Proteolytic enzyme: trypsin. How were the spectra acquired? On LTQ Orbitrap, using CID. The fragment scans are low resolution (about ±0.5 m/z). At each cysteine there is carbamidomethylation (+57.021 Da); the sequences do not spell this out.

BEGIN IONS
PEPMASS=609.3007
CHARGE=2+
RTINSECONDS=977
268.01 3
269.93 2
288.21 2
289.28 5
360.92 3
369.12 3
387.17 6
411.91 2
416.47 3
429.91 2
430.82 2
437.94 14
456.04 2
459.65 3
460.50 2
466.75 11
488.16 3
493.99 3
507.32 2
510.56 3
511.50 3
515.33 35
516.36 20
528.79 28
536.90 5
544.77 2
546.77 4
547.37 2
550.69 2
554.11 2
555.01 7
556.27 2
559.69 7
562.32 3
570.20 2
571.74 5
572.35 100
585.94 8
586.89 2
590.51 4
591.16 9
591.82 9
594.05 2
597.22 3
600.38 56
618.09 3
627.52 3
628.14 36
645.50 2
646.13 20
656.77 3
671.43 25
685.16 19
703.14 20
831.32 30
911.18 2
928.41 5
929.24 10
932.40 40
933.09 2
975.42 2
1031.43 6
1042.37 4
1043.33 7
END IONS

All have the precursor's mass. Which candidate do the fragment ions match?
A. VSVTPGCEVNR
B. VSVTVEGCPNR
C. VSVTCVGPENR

C. Matching b and y ions: 11 for A, 11 for B and 17 for C.

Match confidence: 0.99
Fragment assignments: 289.28 y2; 515.33 y4; 572.35 y5; 671.43 y6; 831.32 y7; 932.40 y8; 466.75 y8^2; 1031.43 y9; 387.17 b4; 547.37 b5; 646.13 b6; 703.14 b7; 929.24 b9; 1043.33 b10; 268.01 b3-18; 369.12 b4-18; 628.14 b6-18; 685.16 b7-18; 600.38 prec-18^2